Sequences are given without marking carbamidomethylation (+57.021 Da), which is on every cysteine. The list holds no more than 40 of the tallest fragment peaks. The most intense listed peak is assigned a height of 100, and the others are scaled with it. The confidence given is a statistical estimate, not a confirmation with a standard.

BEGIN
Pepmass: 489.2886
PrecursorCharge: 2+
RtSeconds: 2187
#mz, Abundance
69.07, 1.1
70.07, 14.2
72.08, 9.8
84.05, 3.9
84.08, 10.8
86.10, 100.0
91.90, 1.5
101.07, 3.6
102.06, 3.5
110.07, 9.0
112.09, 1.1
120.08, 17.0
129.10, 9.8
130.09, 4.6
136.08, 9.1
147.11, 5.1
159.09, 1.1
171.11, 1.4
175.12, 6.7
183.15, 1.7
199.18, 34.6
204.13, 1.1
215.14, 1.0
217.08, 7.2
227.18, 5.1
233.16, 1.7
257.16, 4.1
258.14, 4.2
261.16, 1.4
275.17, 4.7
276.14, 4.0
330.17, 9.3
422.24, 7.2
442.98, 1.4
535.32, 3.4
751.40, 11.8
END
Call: LISELFQK [0.99]
Modifications: none
Chemical formula: C46H76N10O13
Precursor error: +3.4 ppm
Intensity explained: 81%
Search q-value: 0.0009
Taxon: Homo sapiens
Assignments: 147.11 (y1+ +K) | 275.17 (y2+ +Q) | 422.24 (y3+ +F) | 535.32 (y4+ +L) | 751.40 (y6+ +SE) | 227.18 (b2+ +LI) | 129.10 (y1-H2O+) | 130.09 (y1-NH3+) | 257.16 (y2-H2O+) | 258.14 (y2-NH3+) | 199.18 (a2+) | 217.08 (int(SE)) | 233.16 (int(LF-CO)) | 261.16 (int(LF)) | 276.14 (int(FQ)) | 330.17 (int(ISE)) | 84.05 (imm(E-H2O)) | 84.08 (imm(K-NH3)) | 86.10 (imm(L/I)) | 101.07 (imm(Q)) | 102.06 (imm(E)) | 120.08 (imm(F))

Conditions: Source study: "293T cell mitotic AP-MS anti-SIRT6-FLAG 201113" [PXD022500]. The origin of the sample is Homo sapiens. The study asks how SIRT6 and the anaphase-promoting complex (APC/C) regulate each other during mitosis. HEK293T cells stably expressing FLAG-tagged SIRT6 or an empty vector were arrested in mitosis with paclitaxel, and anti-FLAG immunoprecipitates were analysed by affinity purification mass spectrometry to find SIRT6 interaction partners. Sample details: strain: HEK293T; material: cells; treatment: paclitaxel (mitotic arrest); time: mitosis; medium: DMEM with 10% fetal bovine serum; extract: anti-FLAG immunoprecipitation, in-gel digest. Protease for the digest: trypsin. MS2 spectra: HCD, acquired on Q Exactive HF.